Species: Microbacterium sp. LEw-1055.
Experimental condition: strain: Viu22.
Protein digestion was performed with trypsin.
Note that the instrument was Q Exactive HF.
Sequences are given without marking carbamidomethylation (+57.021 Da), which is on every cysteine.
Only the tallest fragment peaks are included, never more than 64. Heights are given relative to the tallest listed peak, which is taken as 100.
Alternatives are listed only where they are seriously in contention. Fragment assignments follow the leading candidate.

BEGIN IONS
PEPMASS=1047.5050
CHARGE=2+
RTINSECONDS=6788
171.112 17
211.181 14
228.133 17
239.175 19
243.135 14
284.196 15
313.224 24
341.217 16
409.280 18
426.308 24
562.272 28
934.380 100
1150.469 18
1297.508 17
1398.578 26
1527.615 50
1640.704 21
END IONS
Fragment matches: 562.272 y5; 934.380 y8 +PCD; 1150.469 y10 +SE; 1297.508 y11 +F; 1398.578 y12 +T; 1527.615 y13 +E; 1640.704 y14 +L; 171.112 b2 +LG; 284.196 b3 +L; 341.217 b4 +G; 313.224 a4; 228.133 int. GLG; 243.135 int. LE
Sequence: LGLGLLETFSEPCDVCAGR
Estimated probability: 99%
Competing matches: -
Theoretical neutral mass: 2092.9922 Da
Matched intensity: 83%
Observed mass: 2092.995 Da